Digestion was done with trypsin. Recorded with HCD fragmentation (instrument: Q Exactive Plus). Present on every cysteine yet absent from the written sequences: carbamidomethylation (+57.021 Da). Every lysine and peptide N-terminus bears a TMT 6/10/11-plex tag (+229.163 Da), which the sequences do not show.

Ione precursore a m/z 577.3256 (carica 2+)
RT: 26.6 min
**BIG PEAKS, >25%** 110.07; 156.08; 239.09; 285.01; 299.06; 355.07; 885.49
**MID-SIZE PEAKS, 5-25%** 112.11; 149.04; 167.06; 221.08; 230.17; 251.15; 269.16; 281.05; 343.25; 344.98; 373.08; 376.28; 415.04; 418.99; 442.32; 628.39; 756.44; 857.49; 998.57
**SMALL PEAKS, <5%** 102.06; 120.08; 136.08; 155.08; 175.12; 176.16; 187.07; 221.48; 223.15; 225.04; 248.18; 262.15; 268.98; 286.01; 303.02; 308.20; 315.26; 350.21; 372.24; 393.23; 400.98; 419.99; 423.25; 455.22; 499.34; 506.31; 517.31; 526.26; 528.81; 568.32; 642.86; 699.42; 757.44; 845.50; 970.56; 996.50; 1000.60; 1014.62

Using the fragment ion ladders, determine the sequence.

The precursor ion at m/z 577.3256 carries charge 2+, so its neutral mass is 1152.637 Da.

Start at 19.018 (water plus a proton) and follow the y series from the C-terminus:
y1 156.08: +137.06 = H
y2 269.16: +113.08 = L/I
y 455.22: +186.06 = a gap, perhaps W, or A + D, or E + G
y 526.26: +71.04 = A
Gap between the last y ion and the whole peptide (MH+): 627.38 = residues not identified by this step

b ladder, read from the N-terminal end, beginning with a proton (1.007):
b1 343.25: +342.24 = L/I with the terminal +229.16
b2 442.32: +99.07 = V
b3 499.34: +57.02 = G
b4 628.39: +129.05 = E
b5 699.42: +71.03 = A
b6 756.44: +57.02 = G
b7 885.49: +129.05 = E
b8 998.57: +113.08 = L/I
Spacing between the final b ion and MH+ minus water: 137.06 = H

The spectrum is assigned to IVGEAGELH, calculated mass 1152.634 Da. The masses do not tell L from I, so that choice is not read from the ladders.

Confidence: 99%
Fragment ions:
ion	m/z
y1	156.08
imm. H	110.07
b7	885.49
intact tag	230.17
y2	269.16
b8	998.57
b4	628.39
b1	343.25
b6	756.44
y2-H2O	251.15
a7	857.49
b2	442.32
b5	699.42
precursor-H2O 2+	568.32
imm. E	102.06
a1	315.26
b3	499.34
y4	455.22
y5	526.26